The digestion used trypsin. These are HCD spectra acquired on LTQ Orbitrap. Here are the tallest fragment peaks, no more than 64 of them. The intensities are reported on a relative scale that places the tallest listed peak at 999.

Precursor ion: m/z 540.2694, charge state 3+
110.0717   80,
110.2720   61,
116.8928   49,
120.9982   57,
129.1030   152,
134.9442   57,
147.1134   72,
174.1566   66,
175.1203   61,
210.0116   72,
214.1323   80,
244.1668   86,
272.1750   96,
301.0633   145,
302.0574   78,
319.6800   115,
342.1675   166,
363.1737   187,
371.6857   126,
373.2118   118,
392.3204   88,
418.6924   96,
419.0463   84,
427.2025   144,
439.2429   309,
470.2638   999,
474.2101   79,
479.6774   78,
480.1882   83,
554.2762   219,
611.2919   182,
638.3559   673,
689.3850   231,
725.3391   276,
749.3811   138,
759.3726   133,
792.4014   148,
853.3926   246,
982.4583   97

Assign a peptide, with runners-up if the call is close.
RGPQDGNQQPAPPEK (very strong)

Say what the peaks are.
470.2638 (y4), 638.3559 (y6), 439.2429 (b4), 725.3391 (b7), 853.3926 (b8), 554.2762 (b5), 363.1737 (b7++), 611.2919 (b6), 129.1030 (y1-H2O), 427.2025 (b8++), 749.3811 (y7-NH3), 373.2118 (y3), 319.6800 (y6++), 418.6924 (b8-NH3++), 214.1323 (b2), 147.1134 (y1)

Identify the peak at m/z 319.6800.
The signal at m/z 319.6800 corresponds to y6++, namely the last 6 residues (PAPPEK), charge 2+.